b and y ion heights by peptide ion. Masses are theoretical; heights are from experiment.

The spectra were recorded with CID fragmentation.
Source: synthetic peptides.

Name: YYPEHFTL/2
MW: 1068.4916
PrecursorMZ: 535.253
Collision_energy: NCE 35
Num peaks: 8
327.134 300 b2
372.190 120 y6(2+)
453.721 10 y7(2+)
469.706 70 b7(2+)
517.277 50 y4
743.372 999 y6
837.357 20 b6
938.404 50 b7

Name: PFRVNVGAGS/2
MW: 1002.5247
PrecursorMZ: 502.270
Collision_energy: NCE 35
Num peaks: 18
163.071 77 y2
291.130 115 y4
307.674 77 b5(2+)
357.208 192 b6(2+)
385.719 154 b7(2+)
390.198 154 y5
401.230 999 b3
421.238 615 b8(2+)
449.748 615 b9(2+)
453.743 38 y9(2+)
603.310 77 y7
614.341 269 b5
713.409 615 b6
759.411 154 y8
770.431 307 b7
841.468 461 b8
898.489 77 b9
906.479 77 y9

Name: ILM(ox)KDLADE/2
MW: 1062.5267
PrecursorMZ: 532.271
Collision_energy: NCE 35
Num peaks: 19
227.175 220 b2
263.087 360 y2
334.124 100 y3
365.712 20 b6(2+)
374.211 90 b3
401.231 140 b7(2+)
419.187 300 y7(2+)
447.209 110 y4
458.744 490 b8(2+)
475.729 679 y8(2+)
502.306 90 b4
562.235 50 y5
617.333 100 b5
690.330 300 y6
730.417 210 b6
801.454 500 b7
837.366 999 y7
916.481 240 b8
950.450 100 y8

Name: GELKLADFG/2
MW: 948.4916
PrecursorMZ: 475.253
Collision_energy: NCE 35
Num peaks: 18
187.071 190 b2
223.108 240 y2
300.155 114 b3
325.679 13 y6(2+)
338.135 303 y3
364.203 25 b7(2+)
382.221 51 y7(2+)
409.172 734 y4
428.250 126 b4
437.737 999 b8(2+)
446.742 76 y8(2+)
522.256 89 y5
541.334 101 b5
612.372 531 b6
650.351 253 y6
727.398 619 b7
763.435 480 y7
874.467 25 b8